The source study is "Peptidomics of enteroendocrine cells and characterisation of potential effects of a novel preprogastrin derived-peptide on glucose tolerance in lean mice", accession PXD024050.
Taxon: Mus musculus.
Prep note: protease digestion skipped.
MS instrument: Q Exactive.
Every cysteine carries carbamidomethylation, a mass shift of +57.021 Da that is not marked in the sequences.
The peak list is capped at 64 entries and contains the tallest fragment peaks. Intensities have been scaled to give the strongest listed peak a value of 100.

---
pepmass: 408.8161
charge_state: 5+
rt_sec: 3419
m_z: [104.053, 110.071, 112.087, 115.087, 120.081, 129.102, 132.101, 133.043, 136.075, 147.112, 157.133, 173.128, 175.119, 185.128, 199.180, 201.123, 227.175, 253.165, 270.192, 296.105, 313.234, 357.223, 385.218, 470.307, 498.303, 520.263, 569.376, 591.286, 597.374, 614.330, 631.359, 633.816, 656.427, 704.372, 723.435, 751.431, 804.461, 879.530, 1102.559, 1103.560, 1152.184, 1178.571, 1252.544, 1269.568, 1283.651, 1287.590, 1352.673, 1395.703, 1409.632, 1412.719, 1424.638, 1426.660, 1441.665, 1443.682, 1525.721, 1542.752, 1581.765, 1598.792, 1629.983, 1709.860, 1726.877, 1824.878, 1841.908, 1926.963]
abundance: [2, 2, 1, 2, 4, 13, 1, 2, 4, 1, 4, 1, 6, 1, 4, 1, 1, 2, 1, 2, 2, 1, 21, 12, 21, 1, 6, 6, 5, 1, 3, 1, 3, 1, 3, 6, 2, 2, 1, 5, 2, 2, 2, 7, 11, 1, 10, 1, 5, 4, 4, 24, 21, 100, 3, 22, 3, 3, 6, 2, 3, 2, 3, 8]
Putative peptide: LRDLVCYCRKRGCKR (near certain, 99%)
PTMs: only the fixed ones
Elemental formula: C83H146N32O22S3
Monoisotopic mass: 2039.0452 Da
Cleavages seen: 9 of 14
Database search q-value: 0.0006
Stretches of unproven order: Y7-R9, K10-R11, G12-K14
Peak labels: 1443.682 (y(10)+), 1426.660 (y(10)-NH3+), 1542.752 (y(11)+), 498.303 (b(4)+), 385.218 (b(3)+), 470.307 (a(4)+), 1283.651 (y(9)+), 1926.963 (y(14)+), 175.119 (y(1)+), 569.376 (a(5)+), 597.374 (b(5)+), 1103.560 (y(8)-NH3+), 136.075 (imm Y), 1525.721 (y(11)-NH3+), 253.165 (b(2)-NH3+), 133.043 (imm C(cam)), 804.461 (y(6)+), 357.223 (a(3)+), 633.816 (y(9)-NH3++), 270.192 (b(2)+), 520.263 (y(4)+), 112.087 (imm R-NH3)